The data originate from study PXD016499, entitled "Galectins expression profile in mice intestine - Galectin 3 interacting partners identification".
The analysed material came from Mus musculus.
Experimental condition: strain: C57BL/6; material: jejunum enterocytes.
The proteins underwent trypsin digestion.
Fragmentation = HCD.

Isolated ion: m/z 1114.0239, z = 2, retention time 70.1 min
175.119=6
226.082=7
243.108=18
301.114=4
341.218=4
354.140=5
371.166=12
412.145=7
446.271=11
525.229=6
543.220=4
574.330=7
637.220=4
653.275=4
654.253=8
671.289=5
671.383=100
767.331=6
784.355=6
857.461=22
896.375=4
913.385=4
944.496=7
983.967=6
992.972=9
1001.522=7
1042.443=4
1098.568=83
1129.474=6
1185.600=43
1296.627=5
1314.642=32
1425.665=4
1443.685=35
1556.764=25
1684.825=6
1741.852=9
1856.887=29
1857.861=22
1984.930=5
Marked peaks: y1 at 175.119, y4 at 446.271, y6 at 574.330, y7 at 671.383, y8 at 857.461, y9 at 944.496, y10 at 1001.522, y11 at 1098.568, y12 at 1185.600, y13 at 1314.642, y14 at 1443.685, y15 at 1556.764, y16 at 1684.825, y17 at 1741.852, y18 at 1856.887, y19 at 1984.930, y19^2 at 992.972, b2 at 243.108, b3 at 371.166, b5 at 543.220, b7 at 784.355, b9 at 1042.443, b10 at 1129.474, y13-18 at 1296.627, y14-18 at 1425.665, y19-18^2 at 983.967, b2-17 at 226.082, b3-17 at 354.140, b6-17 at 654.253, b7-17 at 767.331, b8-17 at 896.375, internal QDG at 301.114
Peptide: NQQDGQLEESPGSWPGAGTIR (99%)
PTMs: none
Precursor mass error: +1.4 ppm
Explained intensity: 90%
Bond coverage: 16 of 20
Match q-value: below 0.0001
From protein: Mannose-1-phosphate guanylyltransferase regulatory subunit alpha (Gmppa, Q922H4)
Protein positions: 201-221
Precursor neutral mass: 2226.033 Da